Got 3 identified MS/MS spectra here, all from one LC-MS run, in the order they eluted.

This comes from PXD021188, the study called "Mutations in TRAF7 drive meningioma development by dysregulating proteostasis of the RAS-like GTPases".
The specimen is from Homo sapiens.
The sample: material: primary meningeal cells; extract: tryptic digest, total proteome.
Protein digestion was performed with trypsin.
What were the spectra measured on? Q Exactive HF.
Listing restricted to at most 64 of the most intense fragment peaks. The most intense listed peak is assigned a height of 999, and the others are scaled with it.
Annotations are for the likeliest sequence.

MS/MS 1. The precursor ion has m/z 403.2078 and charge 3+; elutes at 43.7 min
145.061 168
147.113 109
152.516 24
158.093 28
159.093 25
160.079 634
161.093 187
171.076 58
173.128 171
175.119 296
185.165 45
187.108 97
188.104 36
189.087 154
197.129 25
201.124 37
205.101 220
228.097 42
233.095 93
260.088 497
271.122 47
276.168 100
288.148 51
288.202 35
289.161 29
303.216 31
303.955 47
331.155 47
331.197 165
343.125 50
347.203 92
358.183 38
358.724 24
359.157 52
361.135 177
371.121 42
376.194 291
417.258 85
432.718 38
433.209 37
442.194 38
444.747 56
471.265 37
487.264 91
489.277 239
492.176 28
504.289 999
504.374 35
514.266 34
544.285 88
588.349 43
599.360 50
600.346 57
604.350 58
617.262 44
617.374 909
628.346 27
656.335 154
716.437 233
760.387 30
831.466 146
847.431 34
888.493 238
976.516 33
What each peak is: 147.113 -> y1; 303.216 -> y2; 417.258 -> y3; 504.289 -> y4; 617.374 -> y5; 716.437 -> y6; 358.724 -> y6++; 831.466 -> y7; 888.493 -> y8; 444.747 -> y8++; 233.095 -> b2; 492.176 -> b5; 487.264 -> y4-NH3; 599.360 -> y5-H2O; 600.346 -> y5-NH3; 205.101 -> a2; 145.061 -> int(SG); 161.093 -> int(TS-CO); 171.076 -> int(TS-H2O); 173.128 -> int(LS-CO); 189.087 -> int(TS); 201.124 -> int(LS); 260.088 -> int(SGD); 358.183 -> int(SNR); 359.157 -> int(SGDV); 361.135 -> int(TSGD); 471.265 -> int(LSNR)
Proposed peptides:
  MTSGDVLSNRK (confidence 0.99)
Backbone bonds with an ion: 9 of 10 | Species: Homo sapiens | Observed mass: 1206.602 Da | Order not fixed by the main ion series: M1-T2

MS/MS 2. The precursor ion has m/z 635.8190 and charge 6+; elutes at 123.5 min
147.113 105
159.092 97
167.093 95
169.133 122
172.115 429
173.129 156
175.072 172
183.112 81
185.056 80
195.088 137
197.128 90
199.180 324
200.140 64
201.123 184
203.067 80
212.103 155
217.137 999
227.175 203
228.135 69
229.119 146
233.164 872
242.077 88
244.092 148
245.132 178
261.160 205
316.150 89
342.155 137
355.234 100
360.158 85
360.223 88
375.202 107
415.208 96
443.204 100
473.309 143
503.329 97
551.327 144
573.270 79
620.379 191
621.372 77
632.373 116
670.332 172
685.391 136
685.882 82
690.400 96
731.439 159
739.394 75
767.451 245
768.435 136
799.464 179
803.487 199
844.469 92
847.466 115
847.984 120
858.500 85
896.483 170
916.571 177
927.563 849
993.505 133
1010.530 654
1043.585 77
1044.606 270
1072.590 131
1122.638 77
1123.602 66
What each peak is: 147.113 -> y1; 503.329 -> y4; 632.373 -> y5; 731.439 -> y6; 927.563 -> y8; 685.391 -> y12++; 847.466 -> y15++; 245.132 -> b2; 360.158 -> b3; 200.140 -> y3-NH3++; 217.137 -> a2; 244.092 -> int(GAD); 316.150 -> int(LDS); 342.155 -> int(GHF); 443.204 -> int(TFGH)
Proposed peptides:
  MLDSGADYLHLDVMDGHFVPNITFGHPVVESLRK (confidence 0.90)
Backbone bonds with an ion: 9 of 33 | Observed mass: 3808.870 Da | Order not fixed by the main ion series: M1-L2, S4-V19, P20-I22, T23-H26, P27-V28, S31-R33

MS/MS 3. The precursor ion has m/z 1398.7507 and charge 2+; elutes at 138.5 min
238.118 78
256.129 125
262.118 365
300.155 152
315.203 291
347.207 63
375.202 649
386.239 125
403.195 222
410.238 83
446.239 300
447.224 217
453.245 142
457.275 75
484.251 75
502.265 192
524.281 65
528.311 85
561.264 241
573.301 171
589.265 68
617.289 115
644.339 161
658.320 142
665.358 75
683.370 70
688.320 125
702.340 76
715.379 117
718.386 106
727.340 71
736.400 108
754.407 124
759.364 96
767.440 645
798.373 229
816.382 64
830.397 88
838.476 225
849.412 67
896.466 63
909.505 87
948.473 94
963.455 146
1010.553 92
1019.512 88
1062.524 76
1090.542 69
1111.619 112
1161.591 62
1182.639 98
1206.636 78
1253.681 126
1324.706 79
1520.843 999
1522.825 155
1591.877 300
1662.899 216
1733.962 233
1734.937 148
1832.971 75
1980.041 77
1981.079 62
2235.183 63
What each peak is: 315.203 -> y3; 386.239 -> y4; 457.275 -> y5; 528.311 -> y6; 767.440 -> y9; 838.476 -> y10; 909.505 -> y11; 1010.553 -> y12; 1111.619 -> y13; 702.340 -> b7; 1019.512 -> b10; 1090.542 -> b11; 1161.591 -> b12; 238.118 -> int(PSA-H2O); 256.129 -> int(PSA); 300.155 -> int(LAD); 403.195 -> int(PSAF); 447.224 -> int(FLAD); 453.245 -> int(PAAAAA); 502.265 -> int(PSAFV); 573.301 -> int(PSAFVA)
Proposed peptides:
  AFLADPSAFVAAAPVAADTTAAPAAAAAPAK (confidence 0.90)
Backbone bonds with an ion: 13 of 30 | Species: Homo sapiens | Observed mass: 2795.487 Da | Order not fixed by the main ion series: A1-S7, A8-V10, A13-D18, P23-A25, P29-K31